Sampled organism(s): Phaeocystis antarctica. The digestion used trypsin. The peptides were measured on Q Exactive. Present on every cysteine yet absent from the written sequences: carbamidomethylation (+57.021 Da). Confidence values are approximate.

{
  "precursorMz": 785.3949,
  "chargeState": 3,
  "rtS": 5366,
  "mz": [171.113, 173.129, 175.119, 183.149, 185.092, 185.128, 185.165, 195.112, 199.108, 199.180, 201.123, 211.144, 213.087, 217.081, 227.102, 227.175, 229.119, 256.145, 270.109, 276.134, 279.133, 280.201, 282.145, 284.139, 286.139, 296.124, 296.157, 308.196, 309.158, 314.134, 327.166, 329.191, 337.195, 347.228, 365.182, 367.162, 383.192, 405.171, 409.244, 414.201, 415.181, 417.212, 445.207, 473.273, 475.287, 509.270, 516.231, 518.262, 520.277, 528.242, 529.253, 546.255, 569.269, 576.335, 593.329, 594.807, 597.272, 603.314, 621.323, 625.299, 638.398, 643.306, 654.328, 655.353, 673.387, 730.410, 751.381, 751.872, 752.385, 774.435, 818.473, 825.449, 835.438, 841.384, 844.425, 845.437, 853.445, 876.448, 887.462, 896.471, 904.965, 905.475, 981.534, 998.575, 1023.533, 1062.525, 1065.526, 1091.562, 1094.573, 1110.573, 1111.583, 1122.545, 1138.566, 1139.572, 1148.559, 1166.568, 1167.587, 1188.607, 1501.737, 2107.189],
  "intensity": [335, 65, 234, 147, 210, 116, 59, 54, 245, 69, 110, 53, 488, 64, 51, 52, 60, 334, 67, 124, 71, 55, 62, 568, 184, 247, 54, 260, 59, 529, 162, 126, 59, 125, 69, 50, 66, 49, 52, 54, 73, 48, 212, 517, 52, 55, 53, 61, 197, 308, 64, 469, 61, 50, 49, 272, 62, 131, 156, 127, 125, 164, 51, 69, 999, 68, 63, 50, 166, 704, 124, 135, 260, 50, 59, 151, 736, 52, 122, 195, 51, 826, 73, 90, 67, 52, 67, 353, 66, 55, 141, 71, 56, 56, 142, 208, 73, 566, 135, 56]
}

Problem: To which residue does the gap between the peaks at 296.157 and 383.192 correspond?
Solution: It works out to 87.035, which fits serine (S) (residue mass 87.032).

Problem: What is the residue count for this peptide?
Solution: Residues: 21.

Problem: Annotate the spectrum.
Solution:
* 347.228 = y3
* 475.287 = y4
* 576.335 = y5
* 673.387 = y6
* 337.195 = y6^2
* 774.435 = y7
* 905.475 = y8
* 1091.562 = y9
* 1188.607 = y10
* 594.807 = y10^2
* 1501.737 = y13
* 904.965 = y16^2
* 199.108 = b2
* 296.157 = b3
* 383.192 = b4
* 546.255 = b5
* 643.306 = b6
* 853.445 = b8
* 1065.526 = b10
* 1166.568 = b11
* 887.462 = y8-18
* 365.182 = b4-18
* 528.242 = b5-18
* 625.299 = b6-18
* 835.438 = b8-18
* 1148.559 = b11-18
* 171.113 = a2
* 518.262 = a5
* 825.449 = a8
* 173.129 = int. SL-28
* 183.149 = int. PI-28
* 185.092 = int. PS
* 195.112 = int. PP
* 201.123 = int. SL
* 211.144 = int. PI
* 213.087 = int. PD
* 217.081 = int. DT
* 256.145 = int. PW-28
* 282.145 = int. PPS
* 284.139 = int. PW
* 296.124 = int. PDT-18
* 308.196 = int. PPI
* 309.158 = int. PTQ-18
* 314.134 = int. PDT
* 327.166 = int. PTQ
* 414.201 = int. PTQS
* 415.181 = int. PWM
* 445.207 = int. PPSY
* 516.231 = int. TPWM
* 520.277 = int. PPIPD
* 621.323 = int. PPIPDT

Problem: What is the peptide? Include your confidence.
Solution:
#1 TPPSYPPIPDTPWMTPTQSLK (99%)

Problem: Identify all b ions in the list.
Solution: b2, b3, b4, b5, b6, b8, b10 and b11.

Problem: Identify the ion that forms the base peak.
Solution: Assignment for m/z 673.387: y6, i.e. the last 6 residues (PTQSLK), charge 1+.

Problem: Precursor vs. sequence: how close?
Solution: Referenced to the computed m/z of 785.3961, the error is -1.5 ppm.

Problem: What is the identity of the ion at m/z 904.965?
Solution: The ion at m/z 904.965 is y16^2, corresponding to the last 16 residues (PPIPDTPWMTPTQSLK), charge 2+.